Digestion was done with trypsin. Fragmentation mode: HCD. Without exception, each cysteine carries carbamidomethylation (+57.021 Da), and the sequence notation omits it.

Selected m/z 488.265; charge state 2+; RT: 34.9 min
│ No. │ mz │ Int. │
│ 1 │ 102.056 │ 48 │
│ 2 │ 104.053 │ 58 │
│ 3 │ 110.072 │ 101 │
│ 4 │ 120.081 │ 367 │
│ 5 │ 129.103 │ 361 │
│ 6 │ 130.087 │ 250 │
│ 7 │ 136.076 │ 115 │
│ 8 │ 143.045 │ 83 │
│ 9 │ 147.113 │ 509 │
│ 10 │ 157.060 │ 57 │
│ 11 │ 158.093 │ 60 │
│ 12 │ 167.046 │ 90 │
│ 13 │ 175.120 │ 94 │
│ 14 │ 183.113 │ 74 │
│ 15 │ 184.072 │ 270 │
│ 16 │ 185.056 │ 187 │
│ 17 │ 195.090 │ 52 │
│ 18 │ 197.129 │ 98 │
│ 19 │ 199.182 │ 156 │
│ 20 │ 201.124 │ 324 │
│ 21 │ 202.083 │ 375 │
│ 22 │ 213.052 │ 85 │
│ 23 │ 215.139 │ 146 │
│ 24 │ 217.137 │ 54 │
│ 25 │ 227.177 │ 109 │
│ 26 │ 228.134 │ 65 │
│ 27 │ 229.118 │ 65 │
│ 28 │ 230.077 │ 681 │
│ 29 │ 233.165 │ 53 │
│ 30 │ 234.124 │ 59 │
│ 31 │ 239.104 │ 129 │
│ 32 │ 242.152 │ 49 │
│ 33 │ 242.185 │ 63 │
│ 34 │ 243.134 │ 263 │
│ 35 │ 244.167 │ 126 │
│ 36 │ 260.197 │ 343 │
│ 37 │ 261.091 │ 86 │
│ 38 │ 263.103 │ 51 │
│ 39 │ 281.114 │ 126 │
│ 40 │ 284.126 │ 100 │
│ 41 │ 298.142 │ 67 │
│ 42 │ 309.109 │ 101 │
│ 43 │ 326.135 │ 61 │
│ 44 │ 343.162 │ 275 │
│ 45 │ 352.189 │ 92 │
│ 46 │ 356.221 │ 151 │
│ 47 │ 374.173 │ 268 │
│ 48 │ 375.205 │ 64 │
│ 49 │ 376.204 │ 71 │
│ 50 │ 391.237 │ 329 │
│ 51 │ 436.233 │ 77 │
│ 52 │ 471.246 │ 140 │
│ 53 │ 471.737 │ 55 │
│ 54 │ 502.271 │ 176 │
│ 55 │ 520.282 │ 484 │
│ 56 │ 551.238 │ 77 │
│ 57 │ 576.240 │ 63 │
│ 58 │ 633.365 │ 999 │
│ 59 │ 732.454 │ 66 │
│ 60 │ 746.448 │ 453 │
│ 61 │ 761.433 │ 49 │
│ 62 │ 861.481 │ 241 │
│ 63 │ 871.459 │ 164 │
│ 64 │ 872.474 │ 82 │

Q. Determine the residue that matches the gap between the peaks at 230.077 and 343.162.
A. With a residue mass of 113.084, leucine or isoleucine (L/I) matches the gap of 113.085.

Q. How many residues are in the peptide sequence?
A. A total of 8 residues.

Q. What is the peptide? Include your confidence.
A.
  NDLLEMLK [0.99]

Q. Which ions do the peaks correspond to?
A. 102.056 = immonium E, 104.053 = immonium M, 129.103 = y1-H2O, 130.087 = y1-NH3, 147.113 = y1, 199.182 = internal LL-CO, 201.124 = internal DL-CO, 202.083 = a2, 213.052 = b2-NH3, 215.139 = internal LE-CO, 227.177 = internal LL, 229.118 = internal DL, 230.077 = b2, 242.185 = y2-H2O, 243.134 = internal LE, 260.197 = y2, 261.091 = internal EM, 326.135 = b3-NH3, 343.162 = b3, 356.221 = internal LLE, 374.173 = internal LEM, 391.237 = y3, 471.246 = internal DLLE, 502.271 = y4-H2O, 520.282 = y4, 633.365 = y5, 746.448 = y6, 861.481 = y7

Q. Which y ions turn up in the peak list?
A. y1, y2, y3, y4, y5, y6 and y7.